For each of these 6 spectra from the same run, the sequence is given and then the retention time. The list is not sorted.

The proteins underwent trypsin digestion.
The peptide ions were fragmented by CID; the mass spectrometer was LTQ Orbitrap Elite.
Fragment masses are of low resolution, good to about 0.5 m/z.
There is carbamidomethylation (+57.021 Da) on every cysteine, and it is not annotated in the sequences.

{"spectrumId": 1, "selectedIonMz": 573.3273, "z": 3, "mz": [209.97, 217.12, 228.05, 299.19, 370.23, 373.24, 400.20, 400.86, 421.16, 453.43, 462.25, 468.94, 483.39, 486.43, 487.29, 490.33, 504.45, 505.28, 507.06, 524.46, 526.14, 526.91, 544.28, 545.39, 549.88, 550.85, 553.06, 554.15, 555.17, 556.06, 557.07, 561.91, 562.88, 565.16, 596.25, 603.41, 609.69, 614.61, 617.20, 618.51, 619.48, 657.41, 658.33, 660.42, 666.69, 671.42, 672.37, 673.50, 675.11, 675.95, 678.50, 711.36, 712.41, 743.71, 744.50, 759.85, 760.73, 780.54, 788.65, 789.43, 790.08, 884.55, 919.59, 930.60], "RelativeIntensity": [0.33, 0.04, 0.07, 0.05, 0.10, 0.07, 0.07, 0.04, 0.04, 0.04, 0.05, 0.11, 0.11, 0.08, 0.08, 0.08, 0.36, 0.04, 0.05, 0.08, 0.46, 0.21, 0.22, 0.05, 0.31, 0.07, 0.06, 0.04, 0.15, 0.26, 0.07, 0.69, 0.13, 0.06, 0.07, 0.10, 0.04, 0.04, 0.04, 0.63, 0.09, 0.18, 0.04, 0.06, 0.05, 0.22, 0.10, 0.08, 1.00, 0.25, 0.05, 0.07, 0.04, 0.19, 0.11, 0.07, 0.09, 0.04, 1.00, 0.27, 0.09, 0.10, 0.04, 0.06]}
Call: AAGK[Acetyl]LLDAHKGQLPTR
How sure: firm, 99%
What each peak is: 675.11 y12(2+), 788.65 y14(2+), 561.91 y10(2+), 618.51 y11(2+), 526.14 y14(3+), 504.45 y9(2+), 549.88 y15(3+), 671.42 y6, 483.39 b5, 468.94 y8(2+), 370.23 b4, 672.37 y6 M+1, 524.46 b10(2+), 486.43 y4, 373.24 y3, 711.36 b7, 712.41 b7 M+1
RT: 34.4 min

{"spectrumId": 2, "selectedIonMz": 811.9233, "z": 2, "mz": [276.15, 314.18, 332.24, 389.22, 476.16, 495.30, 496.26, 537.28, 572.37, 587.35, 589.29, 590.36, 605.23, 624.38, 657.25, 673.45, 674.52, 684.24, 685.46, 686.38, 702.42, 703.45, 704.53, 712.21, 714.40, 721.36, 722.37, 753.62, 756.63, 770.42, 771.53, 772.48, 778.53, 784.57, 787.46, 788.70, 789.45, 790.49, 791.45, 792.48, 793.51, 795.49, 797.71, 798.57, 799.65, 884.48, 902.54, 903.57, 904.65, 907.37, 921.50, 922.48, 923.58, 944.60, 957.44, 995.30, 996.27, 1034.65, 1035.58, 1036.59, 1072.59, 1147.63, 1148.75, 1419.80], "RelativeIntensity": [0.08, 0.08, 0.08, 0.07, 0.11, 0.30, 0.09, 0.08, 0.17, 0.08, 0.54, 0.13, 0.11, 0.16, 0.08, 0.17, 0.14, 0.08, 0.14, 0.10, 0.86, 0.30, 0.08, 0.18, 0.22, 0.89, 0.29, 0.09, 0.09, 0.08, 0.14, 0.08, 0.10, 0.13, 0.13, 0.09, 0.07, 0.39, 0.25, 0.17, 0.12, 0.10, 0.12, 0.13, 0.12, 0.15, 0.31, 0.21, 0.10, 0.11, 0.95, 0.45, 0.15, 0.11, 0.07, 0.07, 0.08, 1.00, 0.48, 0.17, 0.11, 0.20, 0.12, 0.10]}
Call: AEFQIIISPEYQGK
How sure: firm, 99%
What each peak is: 1034.65 y9, 921.50 y8, 721.36 y6, 702.42 b6, 589.29 b5, 1035.58 y9 M+1, 922.48 y8 M+1, 902.54 b8, 703.45 b6 M+1, 495.30 y4, 722.37 y6 M+1, 903.57 b8 M+1, 1147.63 y10, 712.21 y12(2+), 572.37 b5-NH3, 624.38 y5, 884.48 b8-H2O, 685.46 b6-NH3, 590.36 b5 M+1, 798.57 b7-NH3, 1148.75 y10 M+1, 476.16 b4, 1419.80 b12, 496.26 y4 M+1, 332.24 y3, 314.18 y3-H2O
RT: 66.7 min

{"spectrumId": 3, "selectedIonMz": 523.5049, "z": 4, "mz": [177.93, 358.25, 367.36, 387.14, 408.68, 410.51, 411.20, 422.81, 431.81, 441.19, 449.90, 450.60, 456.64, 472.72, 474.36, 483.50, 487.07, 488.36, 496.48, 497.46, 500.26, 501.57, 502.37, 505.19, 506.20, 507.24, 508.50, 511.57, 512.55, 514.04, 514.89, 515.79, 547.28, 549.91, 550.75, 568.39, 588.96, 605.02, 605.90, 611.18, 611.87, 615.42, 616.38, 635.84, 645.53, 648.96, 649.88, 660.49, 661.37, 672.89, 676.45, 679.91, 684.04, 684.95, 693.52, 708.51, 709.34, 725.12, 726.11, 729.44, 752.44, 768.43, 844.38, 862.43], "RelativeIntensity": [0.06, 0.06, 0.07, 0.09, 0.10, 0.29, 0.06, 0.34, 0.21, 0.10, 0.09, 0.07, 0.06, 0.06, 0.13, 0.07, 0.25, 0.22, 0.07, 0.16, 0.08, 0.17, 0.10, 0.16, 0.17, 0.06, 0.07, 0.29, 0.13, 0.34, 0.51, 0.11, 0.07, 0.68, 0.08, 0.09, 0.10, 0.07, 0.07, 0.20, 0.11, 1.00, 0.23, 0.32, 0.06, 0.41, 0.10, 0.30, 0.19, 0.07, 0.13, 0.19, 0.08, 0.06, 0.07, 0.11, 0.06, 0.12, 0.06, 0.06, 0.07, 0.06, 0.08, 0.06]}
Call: ARFVDSGEMAESFPYRTK
How sure: firm, 99%
What each peak is: 615.42 y10(2+), 549.91 y9(2+), 648.96 b17(3+), 488.36 b9-H2O(2+), 431.81 b8(2+), 679.91 y11(2+), 497.46 b9(2+), 676.45 b6, 474.36 b4, 708.51 y12(2+), 387.14 y3-NH3, 449.90 y7(2+), 862.43 b8
RT: 51.9 min

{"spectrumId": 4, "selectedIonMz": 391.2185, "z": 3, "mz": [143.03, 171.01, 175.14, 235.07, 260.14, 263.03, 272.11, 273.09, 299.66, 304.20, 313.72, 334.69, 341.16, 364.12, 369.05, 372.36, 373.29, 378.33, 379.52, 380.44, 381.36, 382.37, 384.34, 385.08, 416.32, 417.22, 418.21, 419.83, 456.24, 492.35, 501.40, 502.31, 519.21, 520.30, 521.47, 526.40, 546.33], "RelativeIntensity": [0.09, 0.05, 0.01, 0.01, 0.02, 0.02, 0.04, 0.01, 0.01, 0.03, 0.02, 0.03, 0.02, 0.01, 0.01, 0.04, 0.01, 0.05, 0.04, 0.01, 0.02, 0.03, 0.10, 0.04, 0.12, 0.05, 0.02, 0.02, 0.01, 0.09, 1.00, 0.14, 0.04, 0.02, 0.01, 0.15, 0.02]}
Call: GIK[Acetyl]REEIER
How sure: firm, 99%
What each peak is: 501.40 y7(2+), 416.32 y6(2+), 492.35 y7-H2O(2+), 143.03 a2, 378.33 b6(2+), 304.20 y2, 341.16 b3, 313.72 b5(2+)
RT: 19.4 min

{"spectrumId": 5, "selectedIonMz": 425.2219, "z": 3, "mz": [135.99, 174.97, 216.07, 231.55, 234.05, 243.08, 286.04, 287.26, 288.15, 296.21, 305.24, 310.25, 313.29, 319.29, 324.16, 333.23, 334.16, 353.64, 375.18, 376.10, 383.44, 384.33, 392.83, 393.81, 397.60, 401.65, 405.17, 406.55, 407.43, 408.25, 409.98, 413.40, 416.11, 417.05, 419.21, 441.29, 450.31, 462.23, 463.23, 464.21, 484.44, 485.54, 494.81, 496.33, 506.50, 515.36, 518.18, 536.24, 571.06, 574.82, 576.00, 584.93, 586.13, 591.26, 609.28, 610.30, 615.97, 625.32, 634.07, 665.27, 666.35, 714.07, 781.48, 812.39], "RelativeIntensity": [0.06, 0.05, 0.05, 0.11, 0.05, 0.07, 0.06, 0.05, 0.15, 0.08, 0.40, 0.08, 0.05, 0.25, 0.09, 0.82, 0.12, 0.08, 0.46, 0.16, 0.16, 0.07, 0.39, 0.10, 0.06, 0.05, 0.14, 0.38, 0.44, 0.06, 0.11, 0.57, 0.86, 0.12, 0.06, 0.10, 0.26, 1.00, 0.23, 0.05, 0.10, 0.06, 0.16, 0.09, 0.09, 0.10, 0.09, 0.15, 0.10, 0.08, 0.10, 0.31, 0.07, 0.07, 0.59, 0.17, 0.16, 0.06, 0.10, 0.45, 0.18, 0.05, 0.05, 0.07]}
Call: DK[Acetyl]HLEFSSLR
How sure: firm, 98%
What each peak is: 462.23 y4, 333.23 b5(2+), 609.28 y5, 375.18 y3, 665.27 b5, 305.24 y5(2+), 406.55 b6(2+), 450.31 b7(2+), 463.23 y4 M+1, 666.35 b5 M+1, 610.30 y5 M+1, 376.10 y3 M+1, 494.81 y8(2+), 536.24 b4, 288.15 y2, 405.17 b3-H2O, 231.55 y4(2+), 441.29 b7-H2O(2+), 518.18 b4-H2O, 296.21 y5-H2O(2+), 812.39 b6, 591.26 y5-H2O, 397.60 b6-H2O(2+), 286.04 b2, 174.97 y1
RT: 46.8 min

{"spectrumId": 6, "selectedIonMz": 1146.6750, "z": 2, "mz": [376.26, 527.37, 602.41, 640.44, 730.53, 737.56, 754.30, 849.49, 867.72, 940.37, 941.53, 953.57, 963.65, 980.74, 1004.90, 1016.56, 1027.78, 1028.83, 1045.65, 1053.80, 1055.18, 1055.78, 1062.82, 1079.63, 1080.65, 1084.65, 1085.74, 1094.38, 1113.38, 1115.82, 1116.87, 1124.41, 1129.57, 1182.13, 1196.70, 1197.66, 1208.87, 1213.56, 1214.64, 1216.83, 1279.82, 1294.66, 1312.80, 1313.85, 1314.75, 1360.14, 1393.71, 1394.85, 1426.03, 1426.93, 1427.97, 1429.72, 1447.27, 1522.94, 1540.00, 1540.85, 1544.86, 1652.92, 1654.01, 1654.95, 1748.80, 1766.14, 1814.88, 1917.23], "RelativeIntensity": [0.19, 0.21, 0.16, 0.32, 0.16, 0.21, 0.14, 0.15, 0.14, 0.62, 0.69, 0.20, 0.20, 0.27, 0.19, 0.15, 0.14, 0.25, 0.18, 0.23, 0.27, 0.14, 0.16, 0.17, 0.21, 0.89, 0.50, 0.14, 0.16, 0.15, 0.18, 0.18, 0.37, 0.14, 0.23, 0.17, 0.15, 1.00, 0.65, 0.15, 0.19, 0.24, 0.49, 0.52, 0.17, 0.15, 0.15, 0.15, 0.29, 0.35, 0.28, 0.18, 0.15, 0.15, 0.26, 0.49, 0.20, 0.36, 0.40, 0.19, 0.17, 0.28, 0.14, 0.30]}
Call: AITQLILNLVEGSPIKLIDGGK
How sure: firm, 99%
What each peak is: 1213.56 y12, 1084.65 y11, 1214.64 y12 M+1, 940.37 y18(2+) or y9, 1085.74 y11 M+1, 1312.80 y13, 1654.01 y16 M+1, 1652.92 y16, 640.44 b6, 1917.23 b18, 1426.03 y14, 1766.14 y17, 980.74 b9, 1540.00 y15, 1196.70 y12-NH3, 527.37 b5, 1544.86 b15-H2O, 963.65 b9-NH3, 376.26 y4, 1079.63 b10, 1197.66 y12-NH3 M+1, 602.41 y6, 730.53 y7, 1062.82 b10-NH3, 1522.94 y15-NH3, 849.49 b8-H2O, 1208.87 b11, 867.72 b8, 1027.78 y10
RT: 112.5 min